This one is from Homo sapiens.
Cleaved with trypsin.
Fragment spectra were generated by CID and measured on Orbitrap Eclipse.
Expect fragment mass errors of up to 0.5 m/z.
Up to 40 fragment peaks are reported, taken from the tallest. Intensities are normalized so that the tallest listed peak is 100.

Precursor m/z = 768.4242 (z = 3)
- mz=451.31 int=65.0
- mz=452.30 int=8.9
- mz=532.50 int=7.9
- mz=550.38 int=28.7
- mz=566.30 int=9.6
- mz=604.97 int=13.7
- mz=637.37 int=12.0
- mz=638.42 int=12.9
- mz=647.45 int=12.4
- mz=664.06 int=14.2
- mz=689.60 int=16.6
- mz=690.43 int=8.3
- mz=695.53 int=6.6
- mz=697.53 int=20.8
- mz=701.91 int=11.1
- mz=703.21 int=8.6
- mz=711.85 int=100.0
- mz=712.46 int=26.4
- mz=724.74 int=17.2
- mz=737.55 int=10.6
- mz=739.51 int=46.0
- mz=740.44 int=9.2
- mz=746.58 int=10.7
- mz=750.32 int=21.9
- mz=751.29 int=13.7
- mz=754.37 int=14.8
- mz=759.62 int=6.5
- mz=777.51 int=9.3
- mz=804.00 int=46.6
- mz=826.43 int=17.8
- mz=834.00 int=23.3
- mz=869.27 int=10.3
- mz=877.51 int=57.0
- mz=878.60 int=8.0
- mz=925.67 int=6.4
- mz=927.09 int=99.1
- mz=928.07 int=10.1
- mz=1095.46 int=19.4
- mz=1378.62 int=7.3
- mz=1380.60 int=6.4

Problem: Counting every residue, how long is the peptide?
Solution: It contains 14 residues.

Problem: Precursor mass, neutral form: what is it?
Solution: It comes to 2302.251 Da, via (m/z − 1.00728) × 3.

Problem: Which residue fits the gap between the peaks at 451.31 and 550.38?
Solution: Gap of 99.07 observed, consistent with residue mass 99.07 for valine (V).

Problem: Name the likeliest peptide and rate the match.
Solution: [+304.2071]-LDGIDYNPWVEFVK[+304.2071]
ID confidence: 99%

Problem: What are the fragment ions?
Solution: 451.31 is y1, 452.30 is y1 isotope, 532.50 is y2-H2O, 550.38 is y2, 604.97 is y7 2+, 697.53 is y3, 703.21 is b4, 739.51 is b10 2+, 804.00 is b11 2+, 826.43 is y4, 877.51 is b12 2+, 925.67 is y5, 927.09 is b13 2+, 1095.46 is b7, 1378.62 is b9